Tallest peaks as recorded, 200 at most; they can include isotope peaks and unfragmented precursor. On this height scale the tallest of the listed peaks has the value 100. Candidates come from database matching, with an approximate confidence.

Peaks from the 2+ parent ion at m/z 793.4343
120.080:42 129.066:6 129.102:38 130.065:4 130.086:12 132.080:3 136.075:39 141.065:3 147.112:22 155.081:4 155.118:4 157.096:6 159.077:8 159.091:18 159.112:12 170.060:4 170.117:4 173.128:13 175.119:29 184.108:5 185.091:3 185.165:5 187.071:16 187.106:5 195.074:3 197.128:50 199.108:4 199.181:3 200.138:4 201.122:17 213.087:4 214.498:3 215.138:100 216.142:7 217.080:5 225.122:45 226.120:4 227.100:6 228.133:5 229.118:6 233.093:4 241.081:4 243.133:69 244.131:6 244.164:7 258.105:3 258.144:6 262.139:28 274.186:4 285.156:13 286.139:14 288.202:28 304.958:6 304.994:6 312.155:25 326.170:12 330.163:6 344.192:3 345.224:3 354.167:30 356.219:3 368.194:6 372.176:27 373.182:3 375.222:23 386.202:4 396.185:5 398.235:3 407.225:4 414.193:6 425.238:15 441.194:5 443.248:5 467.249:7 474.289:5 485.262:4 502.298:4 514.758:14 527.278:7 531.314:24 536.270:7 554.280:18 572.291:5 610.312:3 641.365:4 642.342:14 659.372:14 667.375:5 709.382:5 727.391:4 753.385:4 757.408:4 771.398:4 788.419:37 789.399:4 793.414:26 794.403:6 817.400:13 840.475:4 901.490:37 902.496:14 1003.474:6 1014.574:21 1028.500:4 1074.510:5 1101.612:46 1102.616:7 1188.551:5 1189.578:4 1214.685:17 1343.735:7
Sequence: ELELSLIEQGVIDK
Confidence in the match: confident, 99%
Calculated monoisotopic mass: 1584.8611 Da; Precursor mass error: -4.4 ppm; Share of listed intensity explained: 59%; Bonds covered: 12 of 13; Protein match: Serine/threonine-protein kinase 31 (Stk31, Q99MW1); Position in protein: 566-579; Species: Mus musculus; Observed mass: 1584.854 Da; Residues whose order the peaks leave open: E1-L2
Fragment ions: 147.112: y1, 262.139: y2, 375.222: y3, 474.289: y4, 531.314: y5, 659.372: y6, 788.419: y7, 901.490: y8, 1014.574: y9, 1101.612: y10, 1214.685: y11, 1343.735: y12, 243.133: b2, 372.176: b3, 485.262: b4, 572.291: b5, 129.102: y1-H2O, 130.086: y1-NH3, 244.131: y2-H2O, 641.365: y6-H2O, 642.342: y6-NH3, 771.398: y7-NH3, 386.202: y7-NH3²⁺, 225.122: b2-H2O, 354.167: b3-H2O, 467.249: b4-H2O, 554.280: b5-H2O, 667.375: b6-H2O, 215.138: a2, 157.096: internal-GV, 173.128: internal-LS-CO, 201.122: internal-LS, 229.118: internal-ID, 285.156: internal-QGV, 312.155: internal-ELS-H2O, 330.163: internal-ELS, 356.219: internal-LEL, 398.235: internal-QGVI, 414.193: internal-EQGV, 443.248: internal-LELS, 216.142: a2 isotope, 373.182: b3 isotope, 902.496: y8 isotope, 1102.616: y10 isotope

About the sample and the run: organism=Mus musculus. The proteins were cleaved with trypsin. Which instrument and fragmentation? Q Exactive HF and HCD.